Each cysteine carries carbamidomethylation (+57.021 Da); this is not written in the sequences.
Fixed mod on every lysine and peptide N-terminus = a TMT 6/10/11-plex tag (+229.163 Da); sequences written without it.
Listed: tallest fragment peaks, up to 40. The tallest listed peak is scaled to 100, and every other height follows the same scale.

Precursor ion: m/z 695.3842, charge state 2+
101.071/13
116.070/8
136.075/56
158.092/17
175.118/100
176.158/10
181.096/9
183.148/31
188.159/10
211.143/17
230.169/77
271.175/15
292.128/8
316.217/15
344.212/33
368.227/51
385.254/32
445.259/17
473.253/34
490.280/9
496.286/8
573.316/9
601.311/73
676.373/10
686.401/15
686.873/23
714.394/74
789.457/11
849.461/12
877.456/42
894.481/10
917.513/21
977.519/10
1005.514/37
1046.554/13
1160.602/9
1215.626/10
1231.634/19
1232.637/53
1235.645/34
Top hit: NEQLYQPLR, probability 0.99
PTMs: only the fixed ones | Theoretical neutral mass: 1388.7615 Da | Share of listed intensity explained: 83% | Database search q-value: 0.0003 | Protein: T-cell surface glycoprotein CD3 delta chain (Cd3d, P04235) | Location: 145-153 | Residues the ladder does not order: P7-L8
Marked peaks: y1 (175.118), y3 (385.254), y5 (676.373), y6 (789.457), y7 (917.513), y8 (1046.554), b1 (344.212), b2 (473.253), b3 (601.311), b4 (714.394), b5 (877.456), b6 (1005.514), y1-NH3 (158.092), y2-NH3 (271.175), y3-NH3 (368.227), y4-NH3 (496.286), a1 (316.217), a2 (445.259), a3 (573.316), a4 (686.401), a5 (849.461), a6 (977.519), precursor-NH3^2 (686.873), PL-CO internal (183.148), PL internal (211.143), YQ internal (292.128), imm Q (101.071), imm Y (136.075), cleaved tag (230.169)

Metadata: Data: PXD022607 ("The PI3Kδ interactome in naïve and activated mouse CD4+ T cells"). Sample species: Mus musculus. Conditions of this sample: material: CD4+ T cell blasts; extract: streptavidin affinity purification; mixed: p110δ-AviTag vs control pull-down, unstimulated vs TCR-stimulated. Enzyme: trypsin. Fragmentation was carried out by HCD, with Q Exactive Plus as the instrument.